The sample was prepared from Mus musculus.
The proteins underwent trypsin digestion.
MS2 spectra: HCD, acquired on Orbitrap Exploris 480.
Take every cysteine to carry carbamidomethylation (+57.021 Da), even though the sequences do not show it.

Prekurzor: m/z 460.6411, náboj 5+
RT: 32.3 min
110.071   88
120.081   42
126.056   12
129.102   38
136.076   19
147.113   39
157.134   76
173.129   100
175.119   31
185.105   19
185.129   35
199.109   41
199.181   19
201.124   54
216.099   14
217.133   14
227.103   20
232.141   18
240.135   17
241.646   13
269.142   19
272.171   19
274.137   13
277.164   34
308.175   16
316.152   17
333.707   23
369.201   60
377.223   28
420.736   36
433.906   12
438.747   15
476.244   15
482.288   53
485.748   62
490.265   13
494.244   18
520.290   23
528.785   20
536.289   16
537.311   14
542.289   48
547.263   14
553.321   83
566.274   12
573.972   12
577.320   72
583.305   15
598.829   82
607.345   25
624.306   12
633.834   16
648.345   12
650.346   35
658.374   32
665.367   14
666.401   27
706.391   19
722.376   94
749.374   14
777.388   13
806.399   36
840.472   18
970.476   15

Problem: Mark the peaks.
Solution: y1 at 175.119, y2 at 232.141, y3 at 369.201, y3²⁺ at 185.105, y4 at 482.288, y4²⁺ at 241.646, y5 at 553.321, y5²⁺ at 277.164, y6 at 666.401, y6²⁺ at 333.707, y7²⁺ at 377.223, y8 at 840.472, y8²⁺ at 420.736, y12²⁺ at 650.346, y12³⁺ at 433.906, y15³⁺ at 536.289, b5 at 494.244, b6-H2O at 547.263, b6-H2O²⁺ at 274.137, internal GLH at 308.175, imm. H at 110.071, imm. F at 120.081

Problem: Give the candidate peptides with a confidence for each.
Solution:
  SPHATAQGLHPFSQSSLALHGR 99%

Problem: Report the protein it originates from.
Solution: Homeobox protein MOX-2 (Meox2, P32443), residues 11 to 32.

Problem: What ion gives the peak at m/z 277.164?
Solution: It is y5²⁺ at m/z 277.164: the last 5 residues (ALHGR), charge 2+.

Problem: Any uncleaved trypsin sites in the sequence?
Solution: No, none.

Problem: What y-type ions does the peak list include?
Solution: y1, y2, y3, y4, y5, y6, y7, y8, y12 and y15.